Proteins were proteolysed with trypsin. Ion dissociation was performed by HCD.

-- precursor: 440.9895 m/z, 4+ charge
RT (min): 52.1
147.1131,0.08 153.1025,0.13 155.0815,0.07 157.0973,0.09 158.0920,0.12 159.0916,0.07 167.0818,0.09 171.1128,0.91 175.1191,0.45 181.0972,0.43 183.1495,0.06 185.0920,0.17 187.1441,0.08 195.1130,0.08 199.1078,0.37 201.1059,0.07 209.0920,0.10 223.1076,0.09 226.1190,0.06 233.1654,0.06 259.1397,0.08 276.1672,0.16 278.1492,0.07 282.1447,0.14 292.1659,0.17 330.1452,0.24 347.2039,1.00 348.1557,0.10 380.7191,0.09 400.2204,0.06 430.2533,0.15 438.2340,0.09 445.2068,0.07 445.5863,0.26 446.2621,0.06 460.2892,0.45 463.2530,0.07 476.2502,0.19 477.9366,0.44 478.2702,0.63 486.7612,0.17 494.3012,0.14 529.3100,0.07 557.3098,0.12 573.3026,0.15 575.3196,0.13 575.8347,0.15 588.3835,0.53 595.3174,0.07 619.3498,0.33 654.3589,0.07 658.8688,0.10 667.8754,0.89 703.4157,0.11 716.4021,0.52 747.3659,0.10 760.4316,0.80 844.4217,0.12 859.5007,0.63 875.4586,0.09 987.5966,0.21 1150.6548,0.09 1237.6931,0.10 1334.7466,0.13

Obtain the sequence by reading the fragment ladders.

Precursor (4+) at m/z 440.9895: neutral mass 1759.929 Da.

y fragments, read from the C-terminus, starting with one water and one proton (19.018):
y1 175.1191: +156.1013 = R
y2 276.1672: +101.0481 = T
y3 347.2039: +71.0367 = A
y4 460.2892: +113.0853 = L/I
y5 588.3835: +128.0943 = K
y6 703.4157: +115.0322 = D
y7 760.4316: +57.0159 = G
y8 859.5007: +99.0691 = V
y9 987.5966: +128.0959 = K
y10 1150.6548: +163.0582 = Y
y11 1237.6931: +87.0383 = S
y12 1334.7466: +97.0535 = P
Delta mass, final y ion to intact peptide (MH+): 426.19 = an open gap

The steps fix {426.19}PSYKVGDKLATR, where a mass stands for residues that they leave open. Leu and Ile weigh the same, so both are written L.

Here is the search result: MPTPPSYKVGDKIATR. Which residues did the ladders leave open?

426.19: MPTP, 426.194 by calculation
Total: 1759.929 Da calculated, 1759.929 Da from the precursor.

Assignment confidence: high
Ion assignments: internal VG = 157.0973, y1-NH3+ = 158.0920, internal PS-H2O = 167.0818, internal PT-CO = 171.1128, y1+ = 175.1191, internal PT-H2O = 181.0972, internal PS = 185.0920, internal PP = 195.1130, internal PT = 199.1078, a2+ = 201.1059, y2-NH3+ = 259.1397, y2+ = 276.1672, internal PPS = 282.1447, internal YK = 292.1659, b3+ = 330.1452, y3+ = 347.2039, internal PSY = 348.1557, y7++ = 380.7191, internal KVGD = 400.2204, y8++ = 430.2533, internal PPSY = 445.2068, y12+++ = 445.5863, y4+ = 460.2892, internal PSYK = 476.2502, y13+++ = 477.9366, internal SYKV = 478.2702, y9++ = 494.3012, internal PPSYK = 573.3026, internal PSYKV = 575.3196, y10++ = 575.8347, y5+ = 588.3835, y11++ = 619.3498, y12-H2O++ = 658.8688, y12++ = 667.8754, y6+ = 703.4157, y13++ = 716.4021, y7+ = 760.4316, y8+ = 859.5007, y9+ = 987.5966, y10+ = 1150.6548, y11+ = 1237.6931, y12+ = 1334.7466